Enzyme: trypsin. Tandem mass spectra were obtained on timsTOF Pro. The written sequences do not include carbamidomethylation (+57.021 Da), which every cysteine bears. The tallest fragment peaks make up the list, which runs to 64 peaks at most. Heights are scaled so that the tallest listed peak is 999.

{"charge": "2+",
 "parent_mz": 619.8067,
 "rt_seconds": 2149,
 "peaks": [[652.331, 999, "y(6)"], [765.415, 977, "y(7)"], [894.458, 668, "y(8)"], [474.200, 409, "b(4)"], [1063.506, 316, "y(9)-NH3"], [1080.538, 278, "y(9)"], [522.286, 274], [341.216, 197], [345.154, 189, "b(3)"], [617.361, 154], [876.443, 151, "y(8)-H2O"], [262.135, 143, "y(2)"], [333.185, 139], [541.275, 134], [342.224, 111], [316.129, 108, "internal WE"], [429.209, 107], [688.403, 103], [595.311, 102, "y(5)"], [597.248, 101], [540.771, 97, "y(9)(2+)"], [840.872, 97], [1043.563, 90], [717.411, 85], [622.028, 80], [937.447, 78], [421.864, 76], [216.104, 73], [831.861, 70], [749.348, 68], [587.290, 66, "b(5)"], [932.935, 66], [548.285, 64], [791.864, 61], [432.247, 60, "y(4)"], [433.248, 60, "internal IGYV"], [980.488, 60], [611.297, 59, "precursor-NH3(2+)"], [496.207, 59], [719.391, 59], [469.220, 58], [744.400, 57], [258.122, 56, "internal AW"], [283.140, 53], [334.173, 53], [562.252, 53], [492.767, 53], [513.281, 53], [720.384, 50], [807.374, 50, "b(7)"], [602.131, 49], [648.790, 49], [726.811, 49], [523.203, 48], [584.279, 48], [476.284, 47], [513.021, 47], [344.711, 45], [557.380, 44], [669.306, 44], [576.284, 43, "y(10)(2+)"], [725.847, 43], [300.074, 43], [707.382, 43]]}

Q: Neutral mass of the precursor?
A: Taking the proton mass 1.00728 off the m/z and then multiplying by 2 gives 1237.599 Da.

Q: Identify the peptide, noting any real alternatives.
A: SAWEIGYVADK
Confidence in the match: confident, 99%